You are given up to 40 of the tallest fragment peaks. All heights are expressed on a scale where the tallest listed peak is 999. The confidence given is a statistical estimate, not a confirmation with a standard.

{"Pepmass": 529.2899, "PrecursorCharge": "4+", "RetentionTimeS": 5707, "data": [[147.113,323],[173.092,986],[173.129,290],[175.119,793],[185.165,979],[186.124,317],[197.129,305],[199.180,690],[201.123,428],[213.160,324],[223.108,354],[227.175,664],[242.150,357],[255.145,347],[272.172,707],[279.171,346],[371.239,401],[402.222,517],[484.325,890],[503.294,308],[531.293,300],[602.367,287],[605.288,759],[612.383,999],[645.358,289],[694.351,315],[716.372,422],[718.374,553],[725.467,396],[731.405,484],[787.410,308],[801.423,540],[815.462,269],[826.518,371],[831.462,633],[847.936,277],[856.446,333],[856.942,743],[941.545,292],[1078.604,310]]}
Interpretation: TAVIQGIHTDHDTLQLVPR (confident, 99%)
Mods: none | Molecular formula: C92H152N28O29 | Precursor error: +1.2 ppm | Backbone bonds with an ion: 12 of 18 | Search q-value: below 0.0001 | Protein: Complex III assembly factor LYRM7 (Lyrm7, Q9DA03) | Protein positions: 68-86 | Taxon: Mus musculus | Measured neutral mass: 2113.130 Da | Order taken from the database: T1-A2, V3-Q5, G6-I7, H8-D10
Annotation: 173.092 -> b2, 175.119 -> y1, 185.165 -> int VI-CO, 186.124 -> y3++, 197.129 -> int VP, 213.160 -> int VI, 242.150 -> int IQ, 255.145 -> y2-NH3, 272.172 -> y2, 371.239 -> y3, 402.222 -> b8-NH3++, 484.325 -> y4, 531.293 -> y9-NH3++, 612.383 -> y5, 716.372 -> y12++, 725.467 -> y6, 801.423 -> y14++, 826.518 -> y7, 856.446 -> y15-H2O++, 856.942 -> y15-NH3++, 941.545 -> y8, 1078.604 -> y9

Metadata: Derived from Mus musculus. Recorded for this sample: genotype: wild type. Digested with trypsin. Instrument: Q Exactive Plus, HCD.